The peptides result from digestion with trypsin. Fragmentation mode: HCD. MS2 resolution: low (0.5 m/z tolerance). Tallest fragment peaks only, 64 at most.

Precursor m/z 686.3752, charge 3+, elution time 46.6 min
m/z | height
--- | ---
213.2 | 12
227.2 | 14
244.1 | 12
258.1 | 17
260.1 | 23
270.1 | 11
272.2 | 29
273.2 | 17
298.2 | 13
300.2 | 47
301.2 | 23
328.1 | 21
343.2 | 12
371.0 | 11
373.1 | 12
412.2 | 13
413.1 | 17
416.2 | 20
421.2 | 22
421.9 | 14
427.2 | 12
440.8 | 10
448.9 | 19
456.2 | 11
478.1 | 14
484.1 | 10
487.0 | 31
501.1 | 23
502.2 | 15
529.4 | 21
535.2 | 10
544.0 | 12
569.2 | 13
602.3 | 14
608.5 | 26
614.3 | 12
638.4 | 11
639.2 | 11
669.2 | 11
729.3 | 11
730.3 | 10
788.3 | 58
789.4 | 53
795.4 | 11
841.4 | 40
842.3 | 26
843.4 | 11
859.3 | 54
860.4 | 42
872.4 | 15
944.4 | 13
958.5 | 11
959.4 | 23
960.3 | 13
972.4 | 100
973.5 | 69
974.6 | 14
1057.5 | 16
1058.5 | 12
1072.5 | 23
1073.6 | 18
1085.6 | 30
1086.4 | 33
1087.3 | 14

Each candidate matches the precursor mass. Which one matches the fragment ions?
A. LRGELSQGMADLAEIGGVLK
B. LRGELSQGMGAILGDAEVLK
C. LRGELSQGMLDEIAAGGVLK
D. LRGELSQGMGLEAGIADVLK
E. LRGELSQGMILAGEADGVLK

Answer: E
The counts of b and y ions that match are 11 for A, 10 for B, 13 for C, 11 for D and 15 for E.

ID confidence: very high
Peak assignments: 260.1 (y(2)), 270.1 (b(2)), 416.2 (y(4)), 421.2 (b(8)²⁺), 456.2 (b(4)), 487.0 (y(10)²⁺), 569.2 (b(5)), 602.3 (y(6)), 788.3 (y(8)), 841.4 (b(8)), 859.3 (y(9)), 1085.6 (y(11) or b(10))